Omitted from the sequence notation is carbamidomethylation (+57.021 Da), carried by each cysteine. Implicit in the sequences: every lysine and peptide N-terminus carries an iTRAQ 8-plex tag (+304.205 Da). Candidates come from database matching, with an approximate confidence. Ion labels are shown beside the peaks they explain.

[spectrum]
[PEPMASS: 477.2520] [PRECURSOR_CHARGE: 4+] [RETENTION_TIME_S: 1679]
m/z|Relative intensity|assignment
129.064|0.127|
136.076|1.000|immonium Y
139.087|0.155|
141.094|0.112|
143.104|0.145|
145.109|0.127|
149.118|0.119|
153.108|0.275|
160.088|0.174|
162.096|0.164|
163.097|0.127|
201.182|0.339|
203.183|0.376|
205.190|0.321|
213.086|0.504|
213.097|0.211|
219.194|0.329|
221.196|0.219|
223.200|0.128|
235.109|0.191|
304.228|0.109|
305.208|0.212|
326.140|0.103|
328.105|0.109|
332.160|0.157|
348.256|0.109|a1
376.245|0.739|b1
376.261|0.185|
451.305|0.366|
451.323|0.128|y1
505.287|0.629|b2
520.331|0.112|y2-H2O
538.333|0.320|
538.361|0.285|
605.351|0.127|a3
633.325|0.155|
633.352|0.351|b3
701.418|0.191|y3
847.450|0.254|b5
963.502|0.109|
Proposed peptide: AEQVDPNFYSK, highly likely
Molecular formula: C72[13C]14H132N20[15N]2O26; Precursor mass error: -16.0 ppm; Cleavages seen: 6 of 10; Source protein: Regulator of microtubule dynamics protein 1 (RMDN1, A0ABI7YKP8); Position in protein: 254-264; Organism: Felis catus; Residues whose order the peaks leave open: V4-D5, P6-F8, Y9-S10

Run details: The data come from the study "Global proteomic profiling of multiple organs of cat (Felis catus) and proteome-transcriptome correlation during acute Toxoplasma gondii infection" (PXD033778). Sample organism: Felis catus. Experimental condition: time: 7 days post-infection. Proteins were subjected to digestion with trypsin. Spectra from TripleTOF 5600.